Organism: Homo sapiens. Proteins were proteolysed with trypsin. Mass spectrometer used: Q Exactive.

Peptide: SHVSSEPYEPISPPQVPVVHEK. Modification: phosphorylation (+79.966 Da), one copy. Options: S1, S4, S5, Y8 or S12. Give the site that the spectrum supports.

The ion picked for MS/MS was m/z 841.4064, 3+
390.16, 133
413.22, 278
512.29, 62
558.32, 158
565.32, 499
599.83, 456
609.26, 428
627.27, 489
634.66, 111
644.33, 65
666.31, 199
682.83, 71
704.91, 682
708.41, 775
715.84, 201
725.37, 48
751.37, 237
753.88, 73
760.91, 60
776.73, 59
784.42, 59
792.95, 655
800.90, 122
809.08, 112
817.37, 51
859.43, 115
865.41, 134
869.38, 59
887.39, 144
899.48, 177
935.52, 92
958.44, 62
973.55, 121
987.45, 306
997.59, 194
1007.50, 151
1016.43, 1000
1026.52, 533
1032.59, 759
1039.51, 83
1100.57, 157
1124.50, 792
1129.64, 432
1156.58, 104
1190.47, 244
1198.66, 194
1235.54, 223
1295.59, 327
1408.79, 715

The modification is on S12: SHVSSEPYEPIS(+79.97)PPQVPVVHEK. For y13^2+ at 753.88, b8 at 887.39 and b9 at 1016.43, S12 gives a match and placement on Y8 gives none. Agreement with b6 at 627.27, b8 at 887.39 and b9 at 1016.43 is found for S12 but not for S5. Evidence: b6 at 627.27, b8 at 887.39 and b9 at 1016.43. Fits S12. Does not fit S4.

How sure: 99%
Fragment matches:
413.22: y3
512.29: y4
565.32: y10^2+
599.83: y11-98^2+
609.26: b6-18
627.27: b6
704.91: y13-98^2+
708.41: y6
753.88: y13^2+
869.38: b8-18
887.39: b8
899.48: y16-98^2+
935.52: y8
1016.43: b9
1032.59: y9
1100.57: y20-98^2+
1129.64: y10
1198.66: y11-98
1295.59: b12-98
1408.79: y13-98